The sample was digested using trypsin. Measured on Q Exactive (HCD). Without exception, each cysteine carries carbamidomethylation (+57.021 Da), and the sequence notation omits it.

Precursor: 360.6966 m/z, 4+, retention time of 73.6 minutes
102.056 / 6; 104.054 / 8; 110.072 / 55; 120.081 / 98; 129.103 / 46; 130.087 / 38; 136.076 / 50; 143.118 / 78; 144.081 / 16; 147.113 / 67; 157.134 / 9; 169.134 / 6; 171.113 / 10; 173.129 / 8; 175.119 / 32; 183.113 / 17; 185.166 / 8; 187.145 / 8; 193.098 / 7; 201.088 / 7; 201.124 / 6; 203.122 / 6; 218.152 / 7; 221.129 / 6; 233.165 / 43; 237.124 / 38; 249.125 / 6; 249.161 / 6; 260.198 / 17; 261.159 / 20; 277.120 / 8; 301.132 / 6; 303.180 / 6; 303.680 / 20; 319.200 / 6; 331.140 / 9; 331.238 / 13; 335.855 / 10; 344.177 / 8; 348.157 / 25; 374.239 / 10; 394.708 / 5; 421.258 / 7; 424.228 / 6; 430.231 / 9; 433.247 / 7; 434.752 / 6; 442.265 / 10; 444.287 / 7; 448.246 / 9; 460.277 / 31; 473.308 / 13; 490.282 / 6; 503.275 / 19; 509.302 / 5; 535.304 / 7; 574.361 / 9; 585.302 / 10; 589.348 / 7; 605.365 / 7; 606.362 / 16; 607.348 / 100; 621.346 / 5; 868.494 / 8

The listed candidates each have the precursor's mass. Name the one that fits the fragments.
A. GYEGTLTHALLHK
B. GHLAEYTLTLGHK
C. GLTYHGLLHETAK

Answer: C, GLTYHGLLHETAK.

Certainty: 99%
Assigned peaks: 147.113: y1 | 218.152: y2 | 319.200: y3 | 448.246: y4 | 585.302: y5 | 868.494: y8 | 434.752: y8 2+ | 503.275: y9 2+ | 335.855: y9 3+ | 171.113: b2 | 129.103: y1-H2O | 130.087: y1-NH3 | 201.124: y2-NH3 | 430.231: y4-H2O | 143.118: a2 | 421.258: internal HGLL | 102.056: immonium E | 110.072: immonium H | 136.076: immonium Y